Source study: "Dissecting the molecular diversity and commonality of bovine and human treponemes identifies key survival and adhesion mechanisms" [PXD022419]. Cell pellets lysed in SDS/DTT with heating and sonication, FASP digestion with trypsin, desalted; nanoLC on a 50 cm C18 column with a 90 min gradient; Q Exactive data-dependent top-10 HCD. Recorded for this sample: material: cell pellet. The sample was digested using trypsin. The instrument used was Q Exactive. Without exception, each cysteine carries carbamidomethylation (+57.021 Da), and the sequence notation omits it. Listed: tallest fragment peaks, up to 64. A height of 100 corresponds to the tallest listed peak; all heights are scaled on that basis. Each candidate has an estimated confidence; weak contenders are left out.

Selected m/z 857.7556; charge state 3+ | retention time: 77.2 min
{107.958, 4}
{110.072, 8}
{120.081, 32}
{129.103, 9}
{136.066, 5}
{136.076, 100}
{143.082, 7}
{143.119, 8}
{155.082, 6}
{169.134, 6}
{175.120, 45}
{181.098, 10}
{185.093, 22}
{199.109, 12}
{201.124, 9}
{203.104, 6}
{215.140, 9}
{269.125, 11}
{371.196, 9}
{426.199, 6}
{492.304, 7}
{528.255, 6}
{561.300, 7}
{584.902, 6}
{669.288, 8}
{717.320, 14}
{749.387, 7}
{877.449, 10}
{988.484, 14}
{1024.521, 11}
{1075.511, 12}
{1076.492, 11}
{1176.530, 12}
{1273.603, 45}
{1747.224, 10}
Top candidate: TTVFNMLSGIYAPTSGTITYYDR
How sure: good
Mods: none
Chemical formula: C116H175N27O37S
Intensity explained: 68%
Bonds covered: 7 of 22
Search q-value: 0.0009
Assigned peaks: 120.081 imm(F); 136.076 imm(Y); 175.120 y1; 181.098 internal PT-H2O; 185.093 b2-H2O; 199.109 internal PT; 201.124 internal TV; 203.104 b2; 215.140 internal TI; 717.320 y5; 988.484 y8; 1075.511 y9; 1176.530 y10; 1273.603 y11